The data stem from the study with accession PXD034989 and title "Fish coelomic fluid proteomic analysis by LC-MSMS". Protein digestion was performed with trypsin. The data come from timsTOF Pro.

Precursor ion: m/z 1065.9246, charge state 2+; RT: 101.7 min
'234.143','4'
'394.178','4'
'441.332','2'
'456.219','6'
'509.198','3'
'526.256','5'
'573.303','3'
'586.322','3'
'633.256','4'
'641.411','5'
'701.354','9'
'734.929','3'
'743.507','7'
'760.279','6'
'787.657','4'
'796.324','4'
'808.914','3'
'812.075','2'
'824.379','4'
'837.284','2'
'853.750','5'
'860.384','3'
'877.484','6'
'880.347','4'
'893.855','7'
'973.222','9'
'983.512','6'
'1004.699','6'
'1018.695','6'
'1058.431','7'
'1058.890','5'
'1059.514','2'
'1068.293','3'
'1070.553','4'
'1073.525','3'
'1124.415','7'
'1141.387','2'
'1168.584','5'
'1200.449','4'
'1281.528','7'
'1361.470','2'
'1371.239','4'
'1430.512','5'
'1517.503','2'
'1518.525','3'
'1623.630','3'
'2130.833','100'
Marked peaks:
- 234.14: y(2)
- 394.18: y(3)
- 509.20: y(4)
- 1430.51: y(13)
- 1517.50: y(14)
- 701.35: b(7)
- 526.26: b(5)-NH3
- 2130.83: p
Call: QIETAASAC[+57.0215]C[+57.0215]DEGASADC[+57.0215]SK (confidence 0.90)
Modifications: carbamidomethylation on C9, carbamidomethylation on C10 and carbamidomethylation on C18; Error: +2.2 ppm; Bonds covered: 5 of 19; Neutral mass: 2129.835 Da; Residues the ladder does not order: Q1-A6, A8-A16, S19-K20